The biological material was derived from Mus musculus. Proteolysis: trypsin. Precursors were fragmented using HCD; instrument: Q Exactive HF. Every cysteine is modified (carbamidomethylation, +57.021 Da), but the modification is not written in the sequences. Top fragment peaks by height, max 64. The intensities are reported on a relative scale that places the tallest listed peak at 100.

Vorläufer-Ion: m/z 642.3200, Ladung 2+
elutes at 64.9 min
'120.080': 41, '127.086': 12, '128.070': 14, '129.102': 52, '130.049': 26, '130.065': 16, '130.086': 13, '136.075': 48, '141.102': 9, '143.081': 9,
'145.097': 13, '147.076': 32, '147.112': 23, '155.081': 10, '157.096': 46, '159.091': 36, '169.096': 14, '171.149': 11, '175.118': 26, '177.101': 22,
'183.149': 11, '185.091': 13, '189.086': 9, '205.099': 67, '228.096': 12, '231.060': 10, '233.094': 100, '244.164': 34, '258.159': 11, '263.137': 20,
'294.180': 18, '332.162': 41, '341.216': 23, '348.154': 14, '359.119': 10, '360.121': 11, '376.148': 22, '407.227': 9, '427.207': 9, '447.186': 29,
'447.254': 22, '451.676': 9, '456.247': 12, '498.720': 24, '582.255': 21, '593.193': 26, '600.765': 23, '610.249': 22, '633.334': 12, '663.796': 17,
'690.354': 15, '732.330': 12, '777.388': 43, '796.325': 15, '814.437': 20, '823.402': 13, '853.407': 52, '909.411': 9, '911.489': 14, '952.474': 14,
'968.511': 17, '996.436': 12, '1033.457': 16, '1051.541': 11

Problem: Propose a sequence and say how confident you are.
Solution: TMVVPYDAYPK
Confidence: near certain, 99%

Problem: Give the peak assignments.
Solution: 129.102 is y1-H2O; 130.086 is y1-NH3; 136.075 is imm(Y); 147.112 is y1; 205.099 is a2; 233.094 is b2; 244.164 is y2; 332.162 is b3; 376.148 is int. PYD; 407.227 is y3; 427.207 is y7++; 447.186 is int. PYDA; 610.249 is int. PYDAY; 853.407 is y7; 952.474 is y8; 1051.541 is y9

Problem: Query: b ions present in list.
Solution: b2 and b3.

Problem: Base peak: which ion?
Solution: The peak at m/z 233.094 belongs to b2, i.e. the first 2 residues (TM), charge 1+.

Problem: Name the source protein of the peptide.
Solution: Titin (Ttn, A2ASS6), residues 14807 to 14817.

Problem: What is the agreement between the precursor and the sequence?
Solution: With a calculated m/z of 642.3207, the error comes to -1.0 ppm.